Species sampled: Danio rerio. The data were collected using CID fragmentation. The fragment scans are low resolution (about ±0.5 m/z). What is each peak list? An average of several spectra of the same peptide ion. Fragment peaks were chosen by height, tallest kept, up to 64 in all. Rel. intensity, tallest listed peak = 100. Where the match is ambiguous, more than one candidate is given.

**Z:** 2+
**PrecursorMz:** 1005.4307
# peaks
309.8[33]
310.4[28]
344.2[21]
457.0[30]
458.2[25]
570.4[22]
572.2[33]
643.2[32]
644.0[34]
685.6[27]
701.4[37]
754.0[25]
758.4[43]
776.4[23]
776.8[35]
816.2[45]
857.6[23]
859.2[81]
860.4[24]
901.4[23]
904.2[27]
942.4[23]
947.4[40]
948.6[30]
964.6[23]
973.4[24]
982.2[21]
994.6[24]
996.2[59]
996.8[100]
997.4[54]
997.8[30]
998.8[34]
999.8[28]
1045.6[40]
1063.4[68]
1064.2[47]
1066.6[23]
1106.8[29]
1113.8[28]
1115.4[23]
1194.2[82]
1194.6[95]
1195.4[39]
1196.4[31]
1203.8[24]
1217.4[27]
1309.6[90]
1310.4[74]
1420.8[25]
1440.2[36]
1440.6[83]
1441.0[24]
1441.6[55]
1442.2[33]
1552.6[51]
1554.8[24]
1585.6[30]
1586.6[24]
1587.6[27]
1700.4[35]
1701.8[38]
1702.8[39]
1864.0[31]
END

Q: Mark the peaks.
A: 310.4 y2, 572.2 y4, 643.2 y5, 758.4 y6, 859.2 y7, 1063.4 y9, 1194.6 y10, 1309.6 y11, 1440.6 y12, 344.2 b3, 457.0 b4, 570.4 b5, 701.4 b6, 816.2 b7, 947.4 b8, 1585.6 b14, 996.8 parent-H2O²⁺, 948.6 b8 M+1, 1195.4 y10 M+1, 1310.4 y11 M+1, 1586.6 b14 M+1

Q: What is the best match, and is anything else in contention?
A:
1. LDDILMDMGM[Oxidation]TDAFDYK, very strong, 99%